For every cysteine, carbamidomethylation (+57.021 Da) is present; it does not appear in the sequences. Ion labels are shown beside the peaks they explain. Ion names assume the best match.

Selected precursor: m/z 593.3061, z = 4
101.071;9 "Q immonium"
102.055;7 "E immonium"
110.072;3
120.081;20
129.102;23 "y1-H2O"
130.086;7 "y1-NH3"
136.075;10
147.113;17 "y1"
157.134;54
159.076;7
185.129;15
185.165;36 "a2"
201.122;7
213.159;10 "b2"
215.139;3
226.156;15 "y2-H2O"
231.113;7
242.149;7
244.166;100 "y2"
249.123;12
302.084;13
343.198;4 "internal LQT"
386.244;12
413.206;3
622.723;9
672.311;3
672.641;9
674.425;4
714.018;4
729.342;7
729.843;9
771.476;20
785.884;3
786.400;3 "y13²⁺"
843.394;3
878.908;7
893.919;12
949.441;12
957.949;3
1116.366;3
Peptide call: VLQTDIELEERVEDDVKDPK [45%]; alternatively VLQTDLELEERVEDDVKDPK [45%]
Neutral mass: 2369.195 Da

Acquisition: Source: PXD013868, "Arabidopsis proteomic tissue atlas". Sampled organism(s): Arabidopsis thaliana. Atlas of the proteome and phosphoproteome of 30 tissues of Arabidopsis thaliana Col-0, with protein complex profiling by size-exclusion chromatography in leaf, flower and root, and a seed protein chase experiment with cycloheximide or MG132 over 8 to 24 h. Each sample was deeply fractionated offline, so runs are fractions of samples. Experimental condition: strain: Columbia-0; genotype: wild type. The protein sample was treated with trypsin for digestion. Note that the data were acquired on Q Exactive HF with HCD fragmentation.